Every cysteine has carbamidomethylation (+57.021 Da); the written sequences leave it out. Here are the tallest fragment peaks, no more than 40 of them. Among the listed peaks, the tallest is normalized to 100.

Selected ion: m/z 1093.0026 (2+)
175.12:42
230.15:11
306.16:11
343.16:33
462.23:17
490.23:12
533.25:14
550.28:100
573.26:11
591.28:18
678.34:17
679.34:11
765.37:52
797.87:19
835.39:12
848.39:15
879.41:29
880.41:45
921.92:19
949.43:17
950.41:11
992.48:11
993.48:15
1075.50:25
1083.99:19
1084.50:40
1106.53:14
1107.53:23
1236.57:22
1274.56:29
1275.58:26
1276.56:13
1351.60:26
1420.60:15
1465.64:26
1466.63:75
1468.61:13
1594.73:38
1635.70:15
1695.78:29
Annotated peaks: 175.12: y1, 230.15: internal TK, 306.16: y2, 343.16: b4, 462.23: a5, 490.23: b5, 533.25: y4-NH3, 550.28: y4, 573.26: b6-H2O, 591.28: b6, 678.34: y5, 765.37: y6, 797.87: y13++, 848.39: y14++, 880.41: y7, 921.92: y15++, 949.43: b9, 993.48: y8, 1083.99: prec-H2O++, 1084.50: prec-NH3++, 1107.53: y9, 1236.57: y10, 1351.60: y11, 1420.60: b13, 1466.63: y12, 1594.73: y13, 1635.70: b15, 1695.78: y14
Interpretation: GGLDFTKDDENIN[+0.9840]SQPFMR, 0.95
Error: +5.2 ppm
Share of listed intensity explained: 78%
Cleavages seen: 14 of 18
Residues whose order the peaks leave open: G1-D4, P16-F17

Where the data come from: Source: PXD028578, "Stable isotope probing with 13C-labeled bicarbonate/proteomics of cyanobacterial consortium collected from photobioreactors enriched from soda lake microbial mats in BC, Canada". The sample: organism: cyanobacterial consortium (Candidatus Phormidium alkaliphilum with heterotrophic bacteria); material: cell pellet; treatment: 13C-bicarbonate (2% 13C); setting: stirred photobioreactor, 16:8 h light:dark. Proteolytic enzyme: trypsin. Fragmentation by HCD; spectra measured on Q Exactive.